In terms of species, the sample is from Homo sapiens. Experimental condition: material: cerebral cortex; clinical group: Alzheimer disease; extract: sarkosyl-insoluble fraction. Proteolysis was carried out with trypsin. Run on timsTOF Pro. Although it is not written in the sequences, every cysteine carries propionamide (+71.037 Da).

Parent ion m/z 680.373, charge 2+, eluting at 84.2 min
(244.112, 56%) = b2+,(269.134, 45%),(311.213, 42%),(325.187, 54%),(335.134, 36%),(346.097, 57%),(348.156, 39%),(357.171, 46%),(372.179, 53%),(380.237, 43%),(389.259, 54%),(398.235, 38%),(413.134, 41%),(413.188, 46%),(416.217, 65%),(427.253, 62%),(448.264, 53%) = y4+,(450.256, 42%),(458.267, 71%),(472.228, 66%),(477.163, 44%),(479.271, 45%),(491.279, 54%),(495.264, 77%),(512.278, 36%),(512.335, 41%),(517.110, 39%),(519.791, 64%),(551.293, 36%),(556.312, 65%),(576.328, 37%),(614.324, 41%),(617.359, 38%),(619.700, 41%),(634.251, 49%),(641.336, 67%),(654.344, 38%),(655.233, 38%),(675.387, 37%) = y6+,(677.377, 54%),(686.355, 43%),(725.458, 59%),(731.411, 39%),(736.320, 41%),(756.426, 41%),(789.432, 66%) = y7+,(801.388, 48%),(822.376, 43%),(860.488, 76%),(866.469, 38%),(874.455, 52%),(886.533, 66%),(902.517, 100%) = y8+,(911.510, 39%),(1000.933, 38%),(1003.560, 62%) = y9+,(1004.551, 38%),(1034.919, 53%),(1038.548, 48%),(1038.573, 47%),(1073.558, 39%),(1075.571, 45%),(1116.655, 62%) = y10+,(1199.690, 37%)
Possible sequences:
* GWLTINNIGIMK	probable, 90%
Modified residues: none
Molecular formula: C62H102N16O16S
Intensity explained: 14%
Cleavages seen: 6 of 11
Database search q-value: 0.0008
Protein's organism: Homo sapiens
Measured neutral mass: 1358.731 Da